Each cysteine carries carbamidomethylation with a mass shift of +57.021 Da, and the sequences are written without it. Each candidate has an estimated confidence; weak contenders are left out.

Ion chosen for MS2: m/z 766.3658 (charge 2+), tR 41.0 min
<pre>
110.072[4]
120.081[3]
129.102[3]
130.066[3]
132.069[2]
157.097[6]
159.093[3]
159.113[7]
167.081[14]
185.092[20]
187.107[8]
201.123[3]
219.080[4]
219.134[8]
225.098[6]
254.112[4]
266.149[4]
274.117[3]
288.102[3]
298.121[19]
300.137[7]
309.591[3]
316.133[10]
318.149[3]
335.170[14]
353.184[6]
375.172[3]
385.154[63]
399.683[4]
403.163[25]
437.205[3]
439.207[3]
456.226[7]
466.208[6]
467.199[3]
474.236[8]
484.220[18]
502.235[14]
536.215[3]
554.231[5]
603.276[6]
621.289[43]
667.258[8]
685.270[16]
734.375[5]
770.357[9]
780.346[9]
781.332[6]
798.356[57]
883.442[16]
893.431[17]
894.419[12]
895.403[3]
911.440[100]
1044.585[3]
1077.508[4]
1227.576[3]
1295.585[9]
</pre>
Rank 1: HSAGNSMLIPSMSVT (firm)
Theoretical neutral mass: 1530.7170 Da | Matched intensity: 76% | Bond coverage: 8 of 14 | Protein's organism: Homo sapiens | Measured neutral mass: 1530.717 Da | Residues whose order the peaks leave open: H1-S2, A3-N5, P10-S11, M12-S13, V14-T15
Peak identities:
110.072	immonium H
157.097	int(PS-CO)
159.113	int(SV-CO)
167.081	int(PS-H2O)
185.092	int(PS)
187.107	int(SV)
201.123	y2-H2O
219.080	int(SM)
219.134	y2
225.098	b2
298.121	int(PSM-H2O)
300.137	int(MSV-H2O)
316.133	int(PSM)
318.149	int(MSV)
399.683	b8++
403.163	int(PSMS)
437.205	y4
439.207	a5
456.226	b9++
467.199	b5
502.235	int(PSMSV)
536.215	b6-H2O
554.231	b6
603.276	y6-H2O
621.289	y6
667.258	b7-H2O
685.270	b7
734.375	y7
770.357	a8
780.346	b8-H2O
781.332	b8-NH3
798.356	b8
883.442	a9
893.431	b9-H2O
894.419	b9-NH3
911.440	b9
1077.508	b11-H2O
1295.585	b13-H2O

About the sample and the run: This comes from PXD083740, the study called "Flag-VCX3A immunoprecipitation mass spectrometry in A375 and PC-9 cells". Derived from Homo sapiens. Recorded for this sample: material: nuclear extract; genotype: doxycycline-inducible 3xFlag-VCX3A; extract: anti-Flag immunoprecipitate. The peptides result from digestion with trypsin. MS instrument: Q Exactive HF | fragmentation: HCD.